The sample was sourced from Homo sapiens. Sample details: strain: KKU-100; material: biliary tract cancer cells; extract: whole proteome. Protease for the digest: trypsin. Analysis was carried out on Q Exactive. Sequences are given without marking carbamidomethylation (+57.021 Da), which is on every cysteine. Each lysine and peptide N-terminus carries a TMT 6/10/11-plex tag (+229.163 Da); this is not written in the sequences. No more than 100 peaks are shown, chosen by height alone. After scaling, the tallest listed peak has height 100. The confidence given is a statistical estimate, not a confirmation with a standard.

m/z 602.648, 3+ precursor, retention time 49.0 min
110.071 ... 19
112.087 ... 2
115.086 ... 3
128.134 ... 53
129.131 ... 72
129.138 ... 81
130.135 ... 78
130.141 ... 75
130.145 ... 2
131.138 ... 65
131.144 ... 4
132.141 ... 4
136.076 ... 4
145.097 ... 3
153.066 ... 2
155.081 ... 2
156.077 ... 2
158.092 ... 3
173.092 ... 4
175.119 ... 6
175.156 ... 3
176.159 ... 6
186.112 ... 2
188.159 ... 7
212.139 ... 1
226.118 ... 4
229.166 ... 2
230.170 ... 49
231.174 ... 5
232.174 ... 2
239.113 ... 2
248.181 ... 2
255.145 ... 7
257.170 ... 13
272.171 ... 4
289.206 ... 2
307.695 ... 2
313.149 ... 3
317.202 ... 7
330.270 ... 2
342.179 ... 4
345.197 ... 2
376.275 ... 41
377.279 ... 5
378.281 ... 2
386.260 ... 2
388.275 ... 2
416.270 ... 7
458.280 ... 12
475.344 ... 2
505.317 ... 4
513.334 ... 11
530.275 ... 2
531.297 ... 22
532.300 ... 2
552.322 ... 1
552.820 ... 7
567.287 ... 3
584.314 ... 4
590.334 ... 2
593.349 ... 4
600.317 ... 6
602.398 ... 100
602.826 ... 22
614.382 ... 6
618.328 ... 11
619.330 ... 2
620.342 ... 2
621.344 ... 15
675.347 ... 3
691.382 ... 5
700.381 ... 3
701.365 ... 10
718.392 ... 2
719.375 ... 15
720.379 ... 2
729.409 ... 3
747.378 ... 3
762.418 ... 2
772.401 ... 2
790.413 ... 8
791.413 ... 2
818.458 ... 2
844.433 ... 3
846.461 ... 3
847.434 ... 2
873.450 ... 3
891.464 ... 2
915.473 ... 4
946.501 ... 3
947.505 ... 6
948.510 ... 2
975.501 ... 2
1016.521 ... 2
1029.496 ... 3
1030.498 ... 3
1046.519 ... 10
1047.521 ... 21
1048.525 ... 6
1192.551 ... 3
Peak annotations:
376.275	y1
513.334	y2
257.170	y2++
614.382	y3
307.695	y3++
729.409	y4
844.433	y5
915.473	y6
1016.521	y7
317.202	b1
416.270	b2
531.297	b3
618.328	b4
719.375	b5
790.413	b6
891.464	b7
1192.551	b10
600.317	b4-H2O
701.365	b5-H2O
772.401	b6-H2O
873.450	b7-H2O
289.206	a1
388.275	a2
590.334	a4
691.382	a5
762.418	a6
145.097	int TA-CO
155.081	int TA-H2O
173.092	int TA
239.113	int TH
110.071	imm H
230.170	intact tag
128.134	tag reporter
129.131	tag reporter
129.138	tag reporter
130.135	tag reporter
130.141	tag reporter
130.145	tag reporter
131.138	tag reporter
131.144	tag reporter
132.141	tag reporter iso1
231.174	intact tag iso1
232.174	intact tag iso2
377.279	y1 iso1
378.281	y1 iso2
532.300	b3 iso1
619.330	b4 iso1
720.379	b5 iso1
791.413	b6 iso1
Rank 1: SVDSTATADDTHK
Confidence in the match: very high, 99%
Modifications: only the fixed ones; Monoisotopic mass: 1804.9209 Da; Share of listed intensity explained: 69%; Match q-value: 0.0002; From protein: Erbin (ERBIN, Q96RT1); Residues: 747-759; Neutral mass: 1804.922 Da; Order taken from the database: none